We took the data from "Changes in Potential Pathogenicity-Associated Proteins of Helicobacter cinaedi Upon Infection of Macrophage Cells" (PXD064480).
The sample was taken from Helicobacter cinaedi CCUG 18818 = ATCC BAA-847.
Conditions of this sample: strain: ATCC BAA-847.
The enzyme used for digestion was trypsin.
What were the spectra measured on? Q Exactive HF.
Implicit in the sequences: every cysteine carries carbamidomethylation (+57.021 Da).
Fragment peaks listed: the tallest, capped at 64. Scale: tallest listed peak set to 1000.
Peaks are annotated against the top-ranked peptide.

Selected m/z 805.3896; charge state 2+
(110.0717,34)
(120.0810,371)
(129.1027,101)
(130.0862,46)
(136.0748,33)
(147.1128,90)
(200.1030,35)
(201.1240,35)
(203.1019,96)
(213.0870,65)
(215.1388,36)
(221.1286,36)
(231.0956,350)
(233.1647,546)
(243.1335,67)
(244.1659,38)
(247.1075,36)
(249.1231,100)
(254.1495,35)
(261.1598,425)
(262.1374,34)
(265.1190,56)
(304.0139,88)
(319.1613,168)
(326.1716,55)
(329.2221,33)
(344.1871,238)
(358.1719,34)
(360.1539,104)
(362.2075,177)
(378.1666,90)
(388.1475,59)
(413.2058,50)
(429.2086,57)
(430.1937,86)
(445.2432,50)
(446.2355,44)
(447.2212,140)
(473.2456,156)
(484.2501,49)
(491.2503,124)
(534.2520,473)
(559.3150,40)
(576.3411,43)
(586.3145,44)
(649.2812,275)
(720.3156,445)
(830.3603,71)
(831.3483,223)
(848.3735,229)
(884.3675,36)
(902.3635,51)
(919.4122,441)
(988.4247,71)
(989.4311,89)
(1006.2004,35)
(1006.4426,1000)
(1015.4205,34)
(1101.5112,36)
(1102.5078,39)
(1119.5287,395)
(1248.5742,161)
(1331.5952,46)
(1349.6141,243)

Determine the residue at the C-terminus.
Lysine [K].

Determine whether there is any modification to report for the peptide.
The answer is no.

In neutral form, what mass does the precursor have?
The expression (m/z − 1.00728) × 2 evaluates to 1608.765 Da.

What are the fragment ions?
147.11 -> y1, 262.14 -> y2, 319.16 -> y3, 447.22 -> y4, 534.25 -> y5, 649.28 -> y6, 720.32 -> y7, 848.37 -> y8, 919.41 -> y9, 1006.44 -> y10, 1119.53 -> y11, 1248.57 -> y12, 1349.61 -> y13, 261.16 -> b2, 362.21 -> b3, 491.25 -> b4, 129.10 -> y1-H2O, 130.09 -> y1-NH3, 429.21 -> y4-H2O, 430.19 -> y4-NH3, 830.36 -> y8-H2O, 831.35 -> y8-NH3, 988.42 -> y10-H2O, 1101.51 -> y11-H2O, 1102.51 -> y11-NH3, 233.16 -> a2, 200.10 -> int(AQ), 201.12 -> int(LS), 203.10 -> int(TE-CO), 213.09 -> int(TE-H2O), 215.14 -> int(EL-CO), 221.13 -> int(FT-CO), 231.10 -> int(TE), 243.13 -> int(EL), 249.12 -> int(FT), 358.17 -> int(SAQA), 360.15 -> int(FTE-H2O), 378.17 -> int(FTE), 388.15 -> int(DSQG), 120.08 -> imm. F

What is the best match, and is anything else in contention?
LFTELSAQADSQGDK
Match confidence: 0.99

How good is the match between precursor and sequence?
With a calculated m/z of 805.3888, the error comes to +0.9 ppm.

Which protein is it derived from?
Ferritin-like protein (napA, A0AAI8MLH8), residues 106 to 120.

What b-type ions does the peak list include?
b2, b3 and b4.

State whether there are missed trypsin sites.
There are none.